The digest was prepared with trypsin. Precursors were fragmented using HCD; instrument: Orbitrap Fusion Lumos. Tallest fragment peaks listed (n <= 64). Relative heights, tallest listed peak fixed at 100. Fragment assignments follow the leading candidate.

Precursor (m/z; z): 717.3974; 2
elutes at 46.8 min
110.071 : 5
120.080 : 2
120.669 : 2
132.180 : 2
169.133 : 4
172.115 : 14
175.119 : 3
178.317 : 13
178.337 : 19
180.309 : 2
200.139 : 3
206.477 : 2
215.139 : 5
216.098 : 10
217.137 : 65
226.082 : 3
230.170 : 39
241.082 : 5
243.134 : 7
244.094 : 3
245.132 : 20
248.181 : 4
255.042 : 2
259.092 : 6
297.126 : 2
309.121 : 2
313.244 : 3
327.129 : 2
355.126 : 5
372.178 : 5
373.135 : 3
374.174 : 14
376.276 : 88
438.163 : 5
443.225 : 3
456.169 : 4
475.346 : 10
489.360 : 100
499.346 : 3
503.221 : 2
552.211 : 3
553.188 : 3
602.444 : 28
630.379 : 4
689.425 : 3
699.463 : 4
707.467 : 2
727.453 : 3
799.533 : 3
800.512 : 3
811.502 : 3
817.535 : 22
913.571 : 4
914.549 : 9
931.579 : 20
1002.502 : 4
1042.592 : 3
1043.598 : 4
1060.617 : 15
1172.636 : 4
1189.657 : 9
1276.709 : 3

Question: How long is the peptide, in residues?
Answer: The peptide is 10 residues long.

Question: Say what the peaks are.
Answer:
376.276 → y1 +K[+229.1629]
489.360 → y2 +L
602.444 → y3 +I
817.535 → y5 +TN
931.579 → y6 +N
1060.617 → y7 +E
1189.657 → y8 +E
245.132 → b2 +ML
374.174 → b3 +E
503.221 → b4 +E
699.463 → y4-NH3
800.512 → y5-NH3
913.571 → y6-H2O
914.549 → y6-NH3
1043.598 → y7-NH3
1172.636 → y8-NH3
217.137 → a2
215.139 → int(LE-CO)
216.098 → int(NT)
226.082 → int(EN-H2O)
241.082 → int(EE-H2O)
243.134 → int(LE)
244.094 → int(EN)
259.092 → int(EE)
355.126 → int(EEN-H2O)
372.178 → int(LEE)
373.135 → int(EEN)
443.225 → int(NTNI)
230.170 → whole tag

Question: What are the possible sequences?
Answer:
  MLEENTNILK[+229.1629] | 99%

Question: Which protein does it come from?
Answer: Tropomodulin-3 (TMOD3, Q9NYL9), residues 308 to 317.

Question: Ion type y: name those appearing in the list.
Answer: y1, y2, y3, y5, y6, y7 and y8.

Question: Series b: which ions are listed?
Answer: b2, b3 and b4.